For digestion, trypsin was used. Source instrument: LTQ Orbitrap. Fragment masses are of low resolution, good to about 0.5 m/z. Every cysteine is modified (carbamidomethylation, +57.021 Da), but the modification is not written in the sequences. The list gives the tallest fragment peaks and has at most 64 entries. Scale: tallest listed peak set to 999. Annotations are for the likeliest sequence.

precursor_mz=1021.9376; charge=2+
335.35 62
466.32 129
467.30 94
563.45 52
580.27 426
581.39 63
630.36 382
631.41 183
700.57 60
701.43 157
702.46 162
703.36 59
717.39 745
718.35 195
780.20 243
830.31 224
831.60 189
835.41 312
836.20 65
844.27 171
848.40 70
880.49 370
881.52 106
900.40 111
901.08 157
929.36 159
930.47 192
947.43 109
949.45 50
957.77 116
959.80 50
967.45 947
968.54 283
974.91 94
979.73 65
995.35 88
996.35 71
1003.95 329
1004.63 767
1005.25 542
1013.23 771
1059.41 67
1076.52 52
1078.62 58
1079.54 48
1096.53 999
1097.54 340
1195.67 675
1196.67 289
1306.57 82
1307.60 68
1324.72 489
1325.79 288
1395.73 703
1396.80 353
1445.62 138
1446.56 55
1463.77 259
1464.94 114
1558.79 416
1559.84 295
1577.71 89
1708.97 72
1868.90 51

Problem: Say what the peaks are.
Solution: {"335.35": "y2 +CR", "466.32": "y3 +M", "580.27": "y4 +N", "717.39": "y5 +H", "880.49": "y6 +Y", "967.45": "y7 +S", "1096.53": "y8 +E", "1195.67": "y9 +V", "1324.72": "y10 +E", "1395.73": "y11 +A", "1558.79": "y12 +Y", "780.20": "y12^2", "844.27": "y13^2 +Q", "900.40": "y14^2 +I", "957.77": "y15^2 +N", "848.40": "b7", "947.43": "b8 +V", "1076.52": "b9 +E", "1463.77": "b12 +SYH", "1577.71": "b13 +N", "1708.97": "b14 +M", "1868.90": "b15 +C", "563.45": "y4-17", "949.45": "y7-18", "1078.62": "y8-18", "1306.57": "y10-18", "630.36": "b5-18", "701.43": "b6-18", "702.46": "b6-17", "831.60": "b7-17", "930.47": "b8-17", "1445.62": "b12-18", "1013.23": "p-18^2", "581.39": "y4+i", "703.36": "b6-17+i", "718.35": "y5+i", "881.52": "y6+i", "968.54": "y7+i", "1097.54": "y8+i", "1196.67": "y9+i", "1325.79": "y10+i", "1396.80": "y11+i", "1446.56": "b12-18+i", "1464.94": "b12+i", "1559.84": "y12+i"}

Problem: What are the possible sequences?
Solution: ENIQYAEVESYHNMCR, 99%

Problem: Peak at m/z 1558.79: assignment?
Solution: m/z 1558.79 corresponds to y12, i.e. the last 12 residues (YAEVESYHNMCR), charge 1+.